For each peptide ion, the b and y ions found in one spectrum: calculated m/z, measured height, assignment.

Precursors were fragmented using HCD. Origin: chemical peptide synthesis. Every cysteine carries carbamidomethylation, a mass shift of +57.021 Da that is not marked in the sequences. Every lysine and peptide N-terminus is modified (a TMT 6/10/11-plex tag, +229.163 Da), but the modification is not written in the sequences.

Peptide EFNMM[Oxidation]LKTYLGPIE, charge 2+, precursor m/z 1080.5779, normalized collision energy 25
358.197 | 12 y3,
359.213 | 11 b1,
415.219 | 13 y4,
506.281 | 4 b2,
528.303 | 9 y5,
620.324 | 6 b3,
684.875 | 9 b7++,
691.366 | 6 y6,
735.398 | 6 b8++,
751.365 | 5 b4,
792.414 | 4 y7,
816.930 | 31 b9++,
873.472 | 100 b10++,
898.400 | 4 b5,
901.983 | 53 b11++,
1007.051 | 70 b13++,
1011.484 | 8 b6,
1149.672 | 5 y8

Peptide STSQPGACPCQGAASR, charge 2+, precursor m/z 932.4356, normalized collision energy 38
175.119 | 21 y1,
262.151 | 6 y2,
317.202 | 32 b1,
333.188 | 4 y3,
404.225 | 4 y4,
418.250 | 26 b2,
461.247 | 20 y5,
505.282 | 47 b3,
589.305 | 10 y6,
633.341 | 100 b4,
730.393 | 2 b5,
749.336 | 3 y7,
787.415 | 11 b6,
846.389 | 42 y8,
858.452 | 22 b7,
1006.419 | 15 y9,
1018.482 | 28 b8,
1077.456 | 5 y10,
1134.478 | 10 y11,
1231.531 | 89 y12,
1275.566 | 2 b10,
1359.589 | 6 y13,
1403.625 | 2 b11,
1446.621 | 9 y14,
1547.669 | 5 y15

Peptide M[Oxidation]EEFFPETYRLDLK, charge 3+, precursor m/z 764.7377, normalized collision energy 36
376.276 | 100 y1,
377.206 | 9 b1,
437.290 | 5 y5++,
489.360 | 100 y2,
506.248 | 5 b2,
518.821 | 10 y6++,
569.345 | 66 y7++,
604.387 | 29 y3,
633.866 | 2 y8++,
635.291 | 9 b3,
682.393 | 27 y9++,
717.471 | 29 y4,
755.927 | 13 y10++,
782.359 | 10 b4,
788.371 | 2 b10++,
829.461 | 18 y11++,
893.982 | 13 y12++,
902.427 | 7 b12++,
929.428 | 13 b5,
958.504 | 19 y13++,
1137.683 | 1 y7,
1155.523 | 3 b7,
1266.725 | 1 y8,
1363.778 | 9 y9,
1510.847 | 1 y10

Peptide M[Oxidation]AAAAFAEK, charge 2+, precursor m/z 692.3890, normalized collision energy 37
376.276 | 100 y1,
377.206 | 41 b1,
448.243 | 18 b2,
505.318 | 43 y2,
519.280 | 17 b3,
576.355 | 55 y3,
590.317 | 17 b4,
661.354 | 13 b5,
723.424 | 51 y4,
794.461 | 43 y5,
808.422 | 6 b6,
865.498 | 38 y6,
879.460 | 5 b7,
936.535 | 29 y7,
1007.572 | 38 y8